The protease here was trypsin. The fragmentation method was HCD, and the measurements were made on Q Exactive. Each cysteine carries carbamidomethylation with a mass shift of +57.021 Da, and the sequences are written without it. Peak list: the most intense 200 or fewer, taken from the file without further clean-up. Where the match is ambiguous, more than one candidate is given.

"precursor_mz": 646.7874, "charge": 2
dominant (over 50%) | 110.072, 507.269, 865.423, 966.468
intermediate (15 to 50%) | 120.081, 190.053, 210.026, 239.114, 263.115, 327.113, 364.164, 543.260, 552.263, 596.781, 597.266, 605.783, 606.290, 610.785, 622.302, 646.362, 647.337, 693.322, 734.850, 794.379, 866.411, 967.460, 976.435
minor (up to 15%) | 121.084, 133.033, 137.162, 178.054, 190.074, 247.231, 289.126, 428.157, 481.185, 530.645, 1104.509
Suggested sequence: [Acetyl]-M[Oxidation]HTATADGQFR (firm)
Error: -1.0 ppm
Matched intensity: 65%
Neutral mass: 1291.560 Da
Residues whose order the peaks leave open: G8-R11
Annotated peaks: immonium H at 110.072, y9 at 966.468, y4 at 507.269, y8 at 865.423, y10-H2O++ at 543.260, immonium F at 120.081, y7 at 794.379, y10++ at 552.263, internal HT at 239.114, b2-CH4SO at 263.115, b2 at 327.113, y6 at 693.322, b1 at 190.053, y5 at 622.302, b3-CH4SO at 364.164, b4-H2O at 481.185, b3 at 428.157